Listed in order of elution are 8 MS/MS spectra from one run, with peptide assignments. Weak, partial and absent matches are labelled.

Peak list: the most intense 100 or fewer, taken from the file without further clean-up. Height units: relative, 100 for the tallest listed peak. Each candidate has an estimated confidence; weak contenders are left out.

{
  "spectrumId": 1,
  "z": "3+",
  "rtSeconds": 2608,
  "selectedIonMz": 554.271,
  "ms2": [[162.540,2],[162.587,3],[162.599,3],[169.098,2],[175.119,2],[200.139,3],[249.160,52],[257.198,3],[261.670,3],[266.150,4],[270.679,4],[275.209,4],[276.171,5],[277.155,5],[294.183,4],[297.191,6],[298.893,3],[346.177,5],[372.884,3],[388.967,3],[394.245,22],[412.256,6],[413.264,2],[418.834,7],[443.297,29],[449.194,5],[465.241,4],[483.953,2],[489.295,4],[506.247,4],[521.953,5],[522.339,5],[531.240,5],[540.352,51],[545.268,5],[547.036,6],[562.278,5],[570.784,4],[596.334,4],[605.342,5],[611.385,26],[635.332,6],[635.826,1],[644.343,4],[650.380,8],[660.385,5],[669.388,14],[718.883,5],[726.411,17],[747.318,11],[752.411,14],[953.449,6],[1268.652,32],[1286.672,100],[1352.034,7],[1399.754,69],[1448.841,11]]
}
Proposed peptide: YLS[+79.9663]FTDKDAPPAKK, probability 75% or YLSFT[+79.9663]DKDAPPAKK, probability 20%
The peaks do not settle the modification site.
Fragment annotation for the leading candidate:
* 169.098 = internal AP
* 200.139 = internal AK
* 249.160 = a2
* 257.198 = y2-H2O
* 266.150 = internal APP
* 270.679 = y5²⁺
* 275.209 = y2
* 277.155 = b2
* 297.191 = internal PAK
* 346.177 = b3-H3PO4
* 394.245 = internal PPAK
* 443.297 = y4
* 540.352 = y5
* 611.385 = y6
* 726.411 = y7
* 1286.672 = y12-H3PO4
* 1399.754 = y13-H3PO4

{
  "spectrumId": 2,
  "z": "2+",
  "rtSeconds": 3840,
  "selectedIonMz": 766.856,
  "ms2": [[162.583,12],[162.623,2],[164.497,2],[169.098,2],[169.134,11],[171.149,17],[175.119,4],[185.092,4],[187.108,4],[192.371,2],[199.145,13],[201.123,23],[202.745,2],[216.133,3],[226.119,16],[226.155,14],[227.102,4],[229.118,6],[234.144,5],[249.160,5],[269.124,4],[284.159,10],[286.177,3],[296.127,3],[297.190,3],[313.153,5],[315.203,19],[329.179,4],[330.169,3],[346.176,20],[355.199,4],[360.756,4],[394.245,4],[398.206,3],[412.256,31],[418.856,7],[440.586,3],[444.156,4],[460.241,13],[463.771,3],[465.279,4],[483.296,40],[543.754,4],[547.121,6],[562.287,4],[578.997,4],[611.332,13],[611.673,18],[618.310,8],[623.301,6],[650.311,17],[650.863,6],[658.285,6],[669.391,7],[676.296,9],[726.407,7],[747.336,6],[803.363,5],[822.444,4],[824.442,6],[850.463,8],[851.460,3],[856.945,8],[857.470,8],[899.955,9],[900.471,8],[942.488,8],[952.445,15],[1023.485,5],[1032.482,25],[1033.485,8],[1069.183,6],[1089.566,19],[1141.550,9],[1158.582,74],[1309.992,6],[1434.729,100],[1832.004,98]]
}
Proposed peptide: YLS[+79.9663]FTDKDAPPAK, probability 99%
Chemical formula: C67H102N15O24P | Monoisotopic mass: 1531.6960 Da | Cleavages seen: 7 of 12
Fragment annotation:
* 201.123 = y2-NH3
* 249.160 = a2
* 297.190 = y3-H2O
* 315.203 = y3
* 346.176 = b3-H3PO4
* 355.199 = y7-NH3²⁺
* 394.245 = y4-H2O
* 412.256 = y4
* 444.156 = b3
* 483.296 = y5
* 658.285 = b11²⁺
* 726.407 = y7
* 942.488 = y9
* 952.445 = b8-H3PO4
* 1023.485 = b9-H3PO4
* 1089.566 = y10
* 1158.582 = y11-H3PO4

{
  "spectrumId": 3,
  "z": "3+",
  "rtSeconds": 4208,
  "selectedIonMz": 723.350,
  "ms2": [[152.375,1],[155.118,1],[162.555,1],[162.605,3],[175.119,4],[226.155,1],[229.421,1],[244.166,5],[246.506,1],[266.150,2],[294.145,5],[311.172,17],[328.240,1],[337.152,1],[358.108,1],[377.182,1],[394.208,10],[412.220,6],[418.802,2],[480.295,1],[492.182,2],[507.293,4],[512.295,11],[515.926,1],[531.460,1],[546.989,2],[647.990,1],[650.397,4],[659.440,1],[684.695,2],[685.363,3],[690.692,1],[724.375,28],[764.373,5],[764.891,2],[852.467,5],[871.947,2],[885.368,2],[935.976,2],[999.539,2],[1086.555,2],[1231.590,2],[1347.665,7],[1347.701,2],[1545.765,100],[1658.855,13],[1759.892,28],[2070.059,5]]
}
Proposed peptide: S[+79.9663]LQTLPTSSSSFKPDSLHR, probability 98%
Chemical formula: C90H147N26O34P | Monoisotopic mass: 2167.0311 Da | Cleavages seen: 9 of 18 | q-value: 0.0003
Fragment annotation:
* 175.119 = y1
* 226.155 = internal KP
* 311.172 = b3-H3PO4
* 412.220 = b4-H3PO4
* 492.182 = b4-H2O
* 512.295 = y4
* 690.692 = precursor-H3PO4³⁺
* 764.373 = y14-H2O²⁺
* 852.467 = y7
* 871.947 = y16-NH3²⁺
* 935.976 = y17-NH3²⁺
* 999.539 = y8
* 1086.555 = y9
* 1347.665 = y12
* 1545.765 = y14
* 1658.855 = y15
* 1759.892 = y16

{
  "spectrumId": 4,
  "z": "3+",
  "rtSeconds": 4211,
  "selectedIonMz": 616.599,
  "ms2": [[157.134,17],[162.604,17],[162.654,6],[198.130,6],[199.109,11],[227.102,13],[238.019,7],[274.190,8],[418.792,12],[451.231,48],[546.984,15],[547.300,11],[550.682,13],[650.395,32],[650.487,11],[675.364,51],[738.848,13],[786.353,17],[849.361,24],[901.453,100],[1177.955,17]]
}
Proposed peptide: GQKS[+79.9663]M[+15.9949]DGFPEQLC[+57.0215]VR, probability 90%
Chemical formula: C73H119N22O28PS2 | Monoisotopic mass: 1846.7743 Da | Cleavages seen: 4 of 14 | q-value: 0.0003
Fragment annotation:
* 199.109 = internal PE-CO
* 227.102 = internal PE
* 274.190 = y2
* 451.231 = y7²⁺
* 547.300 = y4
* 675.364 = y5
* 849.361 = b8-H3PO4
* 901.453 = y7

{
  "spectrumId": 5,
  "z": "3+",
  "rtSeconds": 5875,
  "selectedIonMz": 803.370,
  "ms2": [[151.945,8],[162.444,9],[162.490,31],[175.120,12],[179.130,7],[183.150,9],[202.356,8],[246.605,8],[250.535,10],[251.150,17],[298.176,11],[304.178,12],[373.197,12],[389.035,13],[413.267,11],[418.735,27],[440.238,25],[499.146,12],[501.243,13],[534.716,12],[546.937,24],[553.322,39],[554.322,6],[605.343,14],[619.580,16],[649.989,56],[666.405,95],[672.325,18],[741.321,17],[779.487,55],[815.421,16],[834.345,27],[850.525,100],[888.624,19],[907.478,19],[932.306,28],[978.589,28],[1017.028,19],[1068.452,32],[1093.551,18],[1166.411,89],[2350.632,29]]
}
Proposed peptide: RFS[+79.9663]SGSDDYAYTQALLLHQR, probability 55% or RFSSGS[+79.9663]DDYAYTQALLLHQR, probability 25% or RFSS[+79.9663]GSDDYAYTQALLLHQR, probability 20%
The peaks do not settle the modification site.
Fragment annotation for the leading candidate:
* 175.120 = y1
* 251.150 = internal LH
* 304.178 = b2
* 373.197 = b3-H3PO4
* 440.238 = y3
* 534.716 = b10-H3PO4²⁺
* 553.322 = y4
* 554.322 = y4 iso1
* 666.405 = y5
* 779.487 = y6
* 834.345 = b8-H3PO4
* 850.525 = y7
* 932.306 = b8
* 978.589 = y8
* 1068.452 = b10-H3PO4
* 1166.411 = b10

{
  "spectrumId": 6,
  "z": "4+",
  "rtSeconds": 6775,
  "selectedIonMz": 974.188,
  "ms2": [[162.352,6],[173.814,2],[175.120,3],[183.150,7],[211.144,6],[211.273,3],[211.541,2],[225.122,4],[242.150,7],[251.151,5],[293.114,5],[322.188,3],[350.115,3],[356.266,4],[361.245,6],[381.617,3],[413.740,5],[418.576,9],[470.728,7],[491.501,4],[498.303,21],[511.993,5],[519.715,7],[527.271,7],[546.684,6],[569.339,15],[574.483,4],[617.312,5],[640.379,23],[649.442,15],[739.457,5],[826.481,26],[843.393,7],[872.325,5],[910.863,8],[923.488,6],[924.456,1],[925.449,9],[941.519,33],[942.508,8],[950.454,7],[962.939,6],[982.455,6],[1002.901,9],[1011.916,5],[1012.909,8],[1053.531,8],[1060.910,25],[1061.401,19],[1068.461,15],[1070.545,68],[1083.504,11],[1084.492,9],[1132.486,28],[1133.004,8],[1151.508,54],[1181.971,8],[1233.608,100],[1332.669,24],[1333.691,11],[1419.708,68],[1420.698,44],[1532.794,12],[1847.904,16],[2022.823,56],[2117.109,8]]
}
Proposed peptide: IPPKHS[+79.9663]C[+57.0215]PAT[+79.9663]PEDTEDGQLQISVYEDSVAAHLTK, probability 80% or IPPKHS[+79.9663]C[+57.0215]PATPEDT[+79.9663]EDGQLQISVYEDSVAAHLTK, probability 10% or IPPKHSC[+57.0215]PAT[+79.9663]PEDT[+79.9663]EDGQLQISVYEDSVAAHLTK, probability 5%
The peaks do not settle the modification site.
Fragment annotation for the leading candidate:
* 183.150 = a2
* 211.144 = b2
* 242.150 = internal QL
* 251.151 = internal HL
* 293.114 = internal YE
* 322.188 = internal AHL
* 361.245 = y3
* 413.740 = y8²⁺
* 498.303 = y4
* 527.271 = y10-NH3²⁺
* 569.339 = y5
* 617.312 = y11²⁺
* 640.379 = y6
* 739.457 = y7
* 826.481 = y8
* 910.863 = b15²⁺
* 923.488 = y9-H2O
* 941.519 = y9
* 942.508 = y17-H2O²⁺
* 1011.916 = b18-H3PO4²⁺
* 1053.531 = y10-NH3
* 1060.910 = b18²⁺
* 1068.461 = b9
* 1070.545 = y10
* 1132.486 = b20-H3PO4²⁺
* 1151.508 = b10-H3PO4
* 1233.608 = y11
* 1332.669 = y12
* 1419.708 = y13
* 1532.794 = y14
* 2022.823 = b18-H3PO4

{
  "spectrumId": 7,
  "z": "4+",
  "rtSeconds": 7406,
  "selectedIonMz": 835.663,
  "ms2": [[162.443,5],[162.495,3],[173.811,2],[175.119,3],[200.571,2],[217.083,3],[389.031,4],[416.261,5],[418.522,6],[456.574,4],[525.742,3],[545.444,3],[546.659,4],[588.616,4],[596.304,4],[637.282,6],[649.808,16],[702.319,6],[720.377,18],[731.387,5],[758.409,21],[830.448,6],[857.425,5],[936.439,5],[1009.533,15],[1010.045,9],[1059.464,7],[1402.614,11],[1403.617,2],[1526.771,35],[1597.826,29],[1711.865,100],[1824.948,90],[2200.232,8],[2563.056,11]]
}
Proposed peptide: VYSRGS[+79.9663]VVMVDEIINASPPHYRFPEAGLR, probability 50% or VYS[+79.9663]RGSVVMVDEIINASPPHYRFPEAGLR, probability 40%
The peaks do not settle the modification site.
Fragment annotation for the leading candidate:
* 175.119 = y1
* 416.261 = y4
* 637.282 = b11²⁺
* 720.377 = y12²⁺
* 731.387 = b7-H3PO4
* 830.448 = b8-H3PO4
* 1059.464 = b9
* 1402.614 = b12
* 1403.617 = b12 iso1
* 1526.771 = y13
* 1597.826 = y14
* 1711.865 = y15
* 1824.948 = y16

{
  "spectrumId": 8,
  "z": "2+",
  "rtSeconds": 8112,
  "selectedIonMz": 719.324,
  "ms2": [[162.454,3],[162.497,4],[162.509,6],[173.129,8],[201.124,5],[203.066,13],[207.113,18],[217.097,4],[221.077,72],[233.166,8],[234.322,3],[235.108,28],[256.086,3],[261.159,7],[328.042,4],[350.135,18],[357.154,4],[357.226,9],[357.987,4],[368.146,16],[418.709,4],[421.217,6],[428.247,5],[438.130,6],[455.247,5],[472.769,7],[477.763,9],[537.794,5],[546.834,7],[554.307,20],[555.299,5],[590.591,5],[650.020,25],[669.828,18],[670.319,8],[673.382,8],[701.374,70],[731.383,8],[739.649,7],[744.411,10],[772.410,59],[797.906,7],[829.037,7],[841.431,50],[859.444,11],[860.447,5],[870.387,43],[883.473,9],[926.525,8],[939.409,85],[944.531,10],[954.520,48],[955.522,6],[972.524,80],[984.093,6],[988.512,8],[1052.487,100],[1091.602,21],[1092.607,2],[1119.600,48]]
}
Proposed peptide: SLRQS[+79.9663]FASLFSD, probability 98%
Chemical formula: C60H93N16O23P | Monoisotopic mass: 1436.6337 Da | Cleavages seen: 5 of 11 | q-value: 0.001
Fragment annotation:
* 173.129 = a2
* 201.124 = b2
* 203.066 = y2-H2O
* 207.113 = internal FS-CO
* 217.097 = internal FS-H2O
* 221.077 = y2
* 233.166 = internal LF-CO
* 235.108 = internal FS
* 261.159 = internal LF
* 350.135 = y3-H2O
* 357.226 = b3
* 368.146 = y3
* 554.307 = b5-H3PO4
* 701.374 = b6-H3PO4
* 772.410 = b7-H3PO4
* 859.444 = b8-H3PO4
* 860.447 = b8-H3PO4 iso1
* 870.387 = b7
* 939.409 = b8-H2O
* 972.524 = b9-H3PO4
* 1052.487 = b9-H2O
* 1119.600 = b10-H3PO4

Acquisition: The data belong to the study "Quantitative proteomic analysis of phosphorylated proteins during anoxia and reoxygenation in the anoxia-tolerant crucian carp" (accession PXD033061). The origin of the sample is Carassius carassius. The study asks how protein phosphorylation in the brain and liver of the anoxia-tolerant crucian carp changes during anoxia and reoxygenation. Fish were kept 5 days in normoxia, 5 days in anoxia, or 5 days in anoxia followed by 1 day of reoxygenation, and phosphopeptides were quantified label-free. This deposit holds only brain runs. Brain tissue lysed, acetone-precipitated, reduced, alkylated and trypsin-digested; phosphopeptides enriched on TiO2; nano-LC C18 50 cm, 180 min gradient; Q Exactive data-dependent top-10 HCD, label-free quantitation. Digest: trypsin. The mass spectrometer was Q Exactive.